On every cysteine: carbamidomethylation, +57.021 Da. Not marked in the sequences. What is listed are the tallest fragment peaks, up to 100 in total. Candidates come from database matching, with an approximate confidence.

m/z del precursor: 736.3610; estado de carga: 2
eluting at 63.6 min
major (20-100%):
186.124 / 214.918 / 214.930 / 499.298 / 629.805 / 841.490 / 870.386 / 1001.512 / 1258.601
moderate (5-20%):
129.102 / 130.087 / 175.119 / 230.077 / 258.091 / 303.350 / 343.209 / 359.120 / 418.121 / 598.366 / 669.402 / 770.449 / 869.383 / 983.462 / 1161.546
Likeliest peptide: NVPCCATAVGVPAR
Est. probability: 0.99
Alternatives: -
Calculated monoisotopic mass: 1470.7072 Da
Cleavages seen: 10 of 13
Peak identities: y(1) 175.119, a(2) 186.124, internal PC 258.091, y(3) 343.209, internal PCC 418.121, y(5) 499.298, y(6) 598.366, y(12)++ 629.805, y(7) 669.402, y(8) 770.449, y(9) 841.490, y(10) 1001.512, y(11) 1161.546, y(12) 1258.601

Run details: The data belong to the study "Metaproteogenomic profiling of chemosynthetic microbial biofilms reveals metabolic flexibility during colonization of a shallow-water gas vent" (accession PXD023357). Conditions of this sample: organism: microbial mat metagenome (Epsilon- and Gammaproteobacteria); material: filamentous microbial biofilm; setting: shallow-water marine gas vent, about 3 m depth; extract: total protein, Laemmli buffer and urea, in-gel trypsin digest; method: label-free nanoLC-MS/MS, C18, Q Exactive HF, data-dependent acquisition. Digest: trypsin.